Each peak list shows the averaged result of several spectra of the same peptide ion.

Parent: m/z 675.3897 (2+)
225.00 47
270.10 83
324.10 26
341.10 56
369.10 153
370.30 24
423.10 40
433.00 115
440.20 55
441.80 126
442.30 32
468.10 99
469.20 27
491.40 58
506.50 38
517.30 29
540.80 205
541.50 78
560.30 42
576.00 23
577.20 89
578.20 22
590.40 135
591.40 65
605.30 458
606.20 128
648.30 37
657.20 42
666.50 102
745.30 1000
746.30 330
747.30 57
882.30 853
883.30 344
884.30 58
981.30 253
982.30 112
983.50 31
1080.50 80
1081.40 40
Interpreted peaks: [(517.30, "y5"), (648.30, "y6 +M"), (745.30, "y7 +P"), (882.30, "y8 +H"), (441.80, "y8^2+"), (981.30, "y9 +V"), (491.40, "y9^2+"), (1080.50, "y10 +V"), (540.80, "y10^2+"), (590.40, "y11^2+ +V"), (270.10, "b3 +GLV"), (369.10, "b4 +V"), (468.10, "b5 +V"), (605.30, "b6 +H"), (341.10, "a4"), (440.20, "a5"), (577.20, "a6"), (666.50, "p-H2O^2+"), (370.30, "b4 13C"), (469.20, "b5 13C"), (606.20, "b6 13C"), (746.30, "y7 13C"), (883.30, "y8 13C"), (982.30, "y9 13C"), (1081.40, "y10 13C")]
Candidate: GLVVVHPMTALGR
Chance of being right: 0.99
Chemical formula: C60H104N18O15S; Monoisotopic mass: 1348.7649 Da; Matched intensity: 87%; Protein: Uncharacterized protein YibL (yibL, P0ADK8)

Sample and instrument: Sample organism: Escherichia coli. Fragmentation was carried out by CID. Fragment tolerance: 0.5 m/z.